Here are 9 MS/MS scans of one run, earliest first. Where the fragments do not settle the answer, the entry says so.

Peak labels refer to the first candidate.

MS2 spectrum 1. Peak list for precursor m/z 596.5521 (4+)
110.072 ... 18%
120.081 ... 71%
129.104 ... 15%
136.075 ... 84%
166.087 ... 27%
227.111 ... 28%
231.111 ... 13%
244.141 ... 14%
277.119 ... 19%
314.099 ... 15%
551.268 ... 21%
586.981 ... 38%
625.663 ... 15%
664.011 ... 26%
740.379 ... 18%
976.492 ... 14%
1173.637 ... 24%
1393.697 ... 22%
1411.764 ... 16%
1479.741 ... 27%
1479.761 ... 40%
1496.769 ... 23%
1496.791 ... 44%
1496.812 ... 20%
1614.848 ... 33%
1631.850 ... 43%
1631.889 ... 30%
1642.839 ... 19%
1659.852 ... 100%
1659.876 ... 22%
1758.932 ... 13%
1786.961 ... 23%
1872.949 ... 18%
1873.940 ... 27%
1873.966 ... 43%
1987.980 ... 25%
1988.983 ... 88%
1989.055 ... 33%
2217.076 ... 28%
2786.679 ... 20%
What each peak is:
- y1, 166.09
- b2, 244.14
- b7, 740.38
- b14, 1496.81
- b15, 1659.88
- b16, 1758.93
- b16^3+, 586.98
- b17, 1873.97
- b18, 1988.98
- y2-17, 277.12
- b2-17, 227.11
- b9-17, 976.49
- b14-17, 1479.76
- b15-17, 1642.84
- immonium F, 120.08
- immonium Y, 136.08
Leading candidate: SRPGRGEPRFISVGYVDDTQF (90%)

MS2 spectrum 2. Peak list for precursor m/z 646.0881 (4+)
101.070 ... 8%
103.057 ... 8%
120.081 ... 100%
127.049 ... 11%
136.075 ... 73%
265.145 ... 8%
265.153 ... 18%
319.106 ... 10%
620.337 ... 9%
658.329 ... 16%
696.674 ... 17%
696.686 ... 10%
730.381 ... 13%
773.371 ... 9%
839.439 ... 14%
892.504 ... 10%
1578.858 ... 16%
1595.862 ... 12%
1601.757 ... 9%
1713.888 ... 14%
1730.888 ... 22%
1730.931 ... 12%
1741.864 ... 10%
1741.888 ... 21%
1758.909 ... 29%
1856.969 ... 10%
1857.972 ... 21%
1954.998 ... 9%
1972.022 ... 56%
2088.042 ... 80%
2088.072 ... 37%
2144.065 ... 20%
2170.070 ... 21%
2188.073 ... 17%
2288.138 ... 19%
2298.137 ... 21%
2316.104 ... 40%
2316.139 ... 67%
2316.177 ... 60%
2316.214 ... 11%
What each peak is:
- y2, 265.15
- b8, 839.44
- b11^2+, 620.34
- b15, 1595.86
- b16, 1758.91
- b17, 1857.97
- b19, 2088.07
- b19^3+, 696.69
- b20^3+, 730.38
- b15-17, 1578.86
- b16-17, 1741.89
- b18-18, 1955.00
- a16, 1730.93
- immonium Q, 101.07
- immonium F, 120.08
- immonium Y, 136.08
Leading candidate: VSRPGRGEPRFISVGYVDDTQFV (90%)

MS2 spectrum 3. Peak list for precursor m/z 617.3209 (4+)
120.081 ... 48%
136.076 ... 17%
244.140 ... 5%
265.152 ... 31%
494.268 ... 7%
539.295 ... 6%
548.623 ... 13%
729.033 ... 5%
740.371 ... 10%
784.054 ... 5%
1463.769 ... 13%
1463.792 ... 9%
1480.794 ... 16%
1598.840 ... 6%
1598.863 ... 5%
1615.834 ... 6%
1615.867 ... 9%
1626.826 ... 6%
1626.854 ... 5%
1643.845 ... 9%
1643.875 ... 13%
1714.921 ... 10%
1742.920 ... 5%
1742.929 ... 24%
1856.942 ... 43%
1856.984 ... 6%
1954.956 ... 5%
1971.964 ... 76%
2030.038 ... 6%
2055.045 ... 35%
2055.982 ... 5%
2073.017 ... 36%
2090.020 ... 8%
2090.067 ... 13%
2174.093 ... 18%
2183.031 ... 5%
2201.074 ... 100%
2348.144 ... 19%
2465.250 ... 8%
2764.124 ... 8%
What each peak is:
- y2, 265.15
- y4, 494.27
- b2, 244.14
- b7, 740.37
- b14, 1480.79
- b15, 1643.88
- b15^3+, 548.62
- b16, 1742.93
- b14-17, 1463.79
- b15-17, 1626.85
- b18-18, 1954.96
- b19-18, 2055.98
- a15, 1615.87
- immonium F, 120.08
- immonium Y, 136.08
Leading candidate: SRPGRGEPRFIAVGYVDDTQFV (90%)

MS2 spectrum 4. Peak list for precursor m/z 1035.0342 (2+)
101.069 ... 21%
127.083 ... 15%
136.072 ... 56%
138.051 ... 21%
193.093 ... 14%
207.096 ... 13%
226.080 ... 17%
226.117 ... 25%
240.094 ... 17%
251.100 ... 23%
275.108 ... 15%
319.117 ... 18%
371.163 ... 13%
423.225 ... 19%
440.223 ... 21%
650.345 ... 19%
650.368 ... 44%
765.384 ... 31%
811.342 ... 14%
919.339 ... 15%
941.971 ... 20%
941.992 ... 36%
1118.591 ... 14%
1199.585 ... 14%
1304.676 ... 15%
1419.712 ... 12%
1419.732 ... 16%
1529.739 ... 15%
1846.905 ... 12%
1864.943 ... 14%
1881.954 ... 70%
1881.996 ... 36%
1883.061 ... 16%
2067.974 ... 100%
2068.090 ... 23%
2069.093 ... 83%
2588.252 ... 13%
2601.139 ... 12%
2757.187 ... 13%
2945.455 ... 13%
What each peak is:
- y5, 650.37
- y6, 765.38
- y10, 1199.59
- y16^2+, 941.99
- b4, 440.22
- b12, 1304.68
- b13, 1419.71
- y16-18, 1864.94
Leading candidate: GEPRFIAVGYVDDTQFVR (90%)

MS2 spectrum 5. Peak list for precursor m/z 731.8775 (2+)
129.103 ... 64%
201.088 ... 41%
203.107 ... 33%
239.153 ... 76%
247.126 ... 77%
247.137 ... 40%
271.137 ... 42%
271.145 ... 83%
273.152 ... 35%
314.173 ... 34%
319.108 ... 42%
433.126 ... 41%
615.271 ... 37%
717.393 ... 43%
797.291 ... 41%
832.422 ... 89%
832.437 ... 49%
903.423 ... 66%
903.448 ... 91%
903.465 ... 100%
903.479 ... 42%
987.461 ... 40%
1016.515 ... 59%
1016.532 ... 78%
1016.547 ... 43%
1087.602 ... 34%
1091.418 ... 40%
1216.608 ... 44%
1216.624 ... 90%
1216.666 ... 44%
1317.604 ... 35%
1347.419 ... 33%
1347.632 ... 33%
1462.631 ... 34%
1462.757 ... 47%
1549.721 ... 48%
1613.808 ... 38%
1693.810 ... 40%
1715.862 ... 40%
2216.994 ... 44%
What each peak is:
- y2, 247.13
- b7, 717.39
- b8, 832.42
- b9, 903.47
- b10, 1016.55
- b12, 1216.62
- internal IAE, 314.17
Leading candidate: LAKAAFDDAIAELD (90%)

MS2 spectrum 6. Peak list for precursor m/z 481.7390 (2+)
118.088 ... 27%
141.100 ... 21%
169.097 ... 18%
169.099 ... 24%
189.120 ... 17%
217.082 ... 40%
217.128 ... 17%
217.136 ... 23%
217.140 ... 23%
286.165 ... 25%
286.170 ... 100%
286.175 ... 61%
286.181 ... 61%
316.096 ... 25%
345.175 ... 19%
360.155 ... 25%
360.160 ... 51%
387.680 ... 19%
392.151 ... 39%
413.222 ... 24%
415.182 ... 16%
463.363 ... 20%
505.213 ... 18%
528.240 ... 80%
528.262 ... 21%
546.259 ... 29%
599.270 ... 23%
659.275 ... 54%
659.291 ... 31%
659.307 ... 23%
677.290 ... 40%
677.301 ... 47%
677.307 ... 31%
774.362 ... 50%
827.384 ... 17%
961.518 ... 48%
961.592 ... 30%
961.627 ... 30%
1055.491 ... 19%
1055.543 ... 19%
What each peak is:
- y1, 118.09
- y2, 189.12
- y3, 286.18
- b3, 360.16
- b6, 677.30
- b7, 774.36
- b6-18, 659.29
- b8-18, 827.38
- a2, 217.14
Leading candidate: MLDMSVPAV (80%)

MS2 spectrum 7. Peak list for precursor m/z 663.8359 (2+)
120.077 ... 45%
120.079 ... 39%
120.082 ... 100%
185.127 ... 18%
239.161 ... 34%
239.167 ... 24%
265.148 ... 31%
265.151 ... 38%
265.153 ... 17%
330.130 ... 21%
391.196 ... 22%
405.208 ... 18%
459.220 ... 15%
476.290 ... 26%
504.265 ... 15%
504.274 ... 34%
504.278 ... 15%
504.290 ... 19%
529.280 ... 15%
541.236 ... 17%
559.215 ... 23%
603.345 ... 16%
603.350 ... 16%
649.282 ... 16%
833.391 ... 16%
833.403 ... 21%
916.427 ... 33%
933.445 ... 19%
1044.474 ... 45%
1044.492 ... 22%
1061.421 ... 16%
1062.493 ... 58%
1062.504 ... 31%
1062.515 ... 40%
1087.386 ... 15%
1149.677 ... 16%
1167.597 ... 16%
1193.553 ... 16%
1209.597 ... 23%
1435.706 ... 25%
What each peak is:
- y2, 265.15
- b2, 185.13
- b5, 504.28
- b6, 603.35
- b8, 833.40
- b10, 1062.52
- b11, 1209.60
- b9-18, 916.43
- b10-18, 1044.49
- a5, 476.29
- internal VDD, 330.13
- internal AVGY, 391.20
- immonium F, 120.08
Leading candidate: IAVGYVDDTQFV (99%)

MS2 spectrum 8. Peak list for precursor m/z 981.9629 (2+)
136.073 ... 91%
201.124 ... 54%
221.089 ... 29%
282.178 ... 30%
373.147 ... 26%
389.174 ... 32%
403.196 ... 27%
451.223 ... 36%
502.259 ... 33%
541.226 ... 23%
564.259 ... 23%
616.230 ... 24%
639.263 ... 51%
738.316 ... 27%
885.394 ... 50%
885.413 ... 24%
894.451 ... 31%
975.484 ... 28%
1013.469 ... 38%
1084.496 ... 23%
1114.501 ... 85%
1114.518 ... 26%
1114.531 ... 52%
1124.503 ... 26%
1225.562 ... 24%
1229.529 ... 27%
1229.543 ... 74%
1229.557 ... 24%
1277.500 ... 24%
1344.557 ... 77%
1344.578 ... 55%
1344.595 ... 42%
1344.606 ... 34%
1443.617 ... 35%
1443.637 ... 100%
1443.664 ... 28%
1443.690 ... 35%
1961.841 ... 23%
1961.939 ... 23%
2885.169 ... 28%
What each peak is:
- y5, 639.26
- y7, 885.41
- y8, 1013.47
- y9, 1114.52
- y10, 1229.54
- y11, 1344.58
- y12, 1443.64
- b2, 201.12
- b11, 1225.56
- b3-18, 282.18
- b5-18, 502.26
- immonium Y, 136.07
Leading candidate: ISVGYVDDTQFVRFDSD (99%)

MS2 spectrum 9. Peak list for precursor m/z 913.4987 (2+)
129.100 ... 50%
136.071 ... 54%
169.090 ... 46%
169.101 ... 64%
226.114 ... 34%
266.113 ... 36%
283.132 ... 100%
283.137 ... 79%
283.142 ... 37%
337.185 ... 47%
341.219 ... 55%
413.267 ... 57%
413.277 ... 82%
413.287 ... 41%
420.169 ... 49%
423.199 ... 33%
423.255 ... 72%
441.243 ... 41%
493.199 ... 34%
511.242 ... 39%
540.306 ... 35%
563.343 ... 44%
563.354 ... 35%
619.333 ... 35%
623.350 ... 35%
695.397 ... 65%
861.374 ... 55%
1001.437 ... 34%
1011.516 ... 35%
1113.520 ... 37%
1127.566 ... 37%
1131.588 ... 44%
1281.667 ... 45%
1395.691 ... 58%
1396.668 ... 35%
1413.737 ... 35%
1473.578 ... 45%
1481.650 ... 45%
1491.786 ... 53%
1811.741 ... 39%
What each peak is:
- y4, 413.28
- y7, 695.40
- b3, 341.22
- b5, 540.31
- b11, 1131.59
- b14, 1413.74
- b6-18, 623.35
- b13-18, 1281.67
- b14-18, 1395.69
- b14-17, 1396.67
- internal ANP, 283.14
- internal IQAQ, 441.24
Leading candidate: VIQAQTAFSANPANPAIL (60%)

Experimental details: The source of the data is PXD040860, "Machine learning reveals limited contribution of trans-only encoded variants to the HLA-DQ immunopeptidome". The specimen is from Homo sapiens. Conditions of this sample: run type: fraction series; strain: IHW09061; material: HLA-homozygous B lymphoblastoid cells; medium: RPMI with 15% fetal bovine serum and sodium pyruvate; extract: HLA-DQ-bound peptides (SPVL3 antibody affinity eluate); fraction: RP-HPLC fraction 23. Protease treatment was omitted before the peptides were measured. Instrument for these spectra: TripleTOF 5600.